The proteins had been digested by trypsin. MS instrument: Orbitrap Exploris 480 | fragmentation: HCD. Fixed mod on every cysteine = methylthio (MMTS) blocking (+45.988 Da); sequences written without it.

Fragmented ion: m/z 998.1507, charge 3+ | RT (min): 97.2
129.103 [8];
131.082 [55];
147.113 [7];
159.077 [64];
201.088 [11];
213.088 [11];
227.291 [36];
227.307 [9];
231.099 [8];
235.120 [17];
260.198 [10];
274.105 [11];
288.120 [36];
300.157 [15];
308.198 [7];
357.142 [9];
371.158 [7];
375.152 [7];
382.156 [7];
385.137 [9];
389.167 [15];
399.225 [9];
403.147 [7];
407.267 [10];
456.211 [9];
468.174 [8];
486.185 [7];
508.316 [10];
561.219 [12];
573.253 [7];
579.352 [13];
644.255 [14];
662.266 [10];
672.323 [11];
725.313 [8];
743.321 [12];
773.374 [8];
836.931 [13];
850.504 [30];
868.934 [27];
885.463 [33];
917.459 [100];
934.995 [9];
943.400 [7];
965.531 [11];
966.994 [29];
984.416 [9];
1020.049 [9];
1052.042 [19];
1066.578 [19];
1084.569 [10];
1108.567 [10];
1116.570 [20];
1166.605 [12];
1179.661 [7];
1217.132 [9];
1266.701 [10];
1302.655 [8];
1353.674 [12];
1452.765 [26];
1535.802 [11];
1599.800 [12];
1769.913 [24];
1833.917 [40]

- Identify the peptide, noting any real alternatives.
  {"SAETGDTVEAVVPHM(+15.99)GESITDGTLATFLK": "95%"}

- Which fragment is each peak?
    129.103 y1-H2O
  131.082 a2
  147.113 y1
  159.077 b2
  201.088 int(AE)
  213.088 int(ET-H2O)
  231.099 int(ET)
  235.120 int(PH)
  260.198 y2
  274.105 int(TGD)
  288.120 b3
  300.157 int(VEA)
  371.158 b4-H2O
  375.152 int(TGDT)
  382.156 int(PHM(+15.99))
  389.167 b4
  399.225 int(VEAV)
  403.147 int(ETGD)
  407.267 y3
  508.316 y4
  561.219 b6
  579.352 y5
  644.255 b7-H2O
  662.266 b7
  743.321 b8-H2O
  836.931 y16-CH4SO²⁺
  850.504 y8
  868.934 y16²⁺
  885.463 y17-CH4SO²⁺
  917.459 y17²⁺
  934.995 y18-CH4SO²⁺
  943.400 b10-H2O
  965.531 y9
  966.994 y18²⁺
  1020.049 y20-CH4SO²⁺
  1052.042 y20²⁺
  1066.578 y10
  1084.569 y21-CH4SO²⁺
  1116.570 y21²⁺
  1179.661 y11
  1266.701 y12
  1302.655 y25²⁺
  1452.765 y14
  1535.802 y15-CH4SO
  1599.800 y15
  1769.913 y17-CH4SO
  1833.917 y17

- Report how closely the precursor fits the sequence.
  The m/z calculates to 998.1534, so the error is -2.7 ppm.

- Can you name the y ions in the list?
  y1, y2, y3, y4, y5, y8, y9, y10, y11, y12, y14, y15, y16, y17, y18, y20, y21 and y25.

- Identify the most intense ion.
  The annotation at m/z 917.459 is y17²⁺, which stands for the last 17 residues (PHMGESITDGTLATFLK), charge 2+.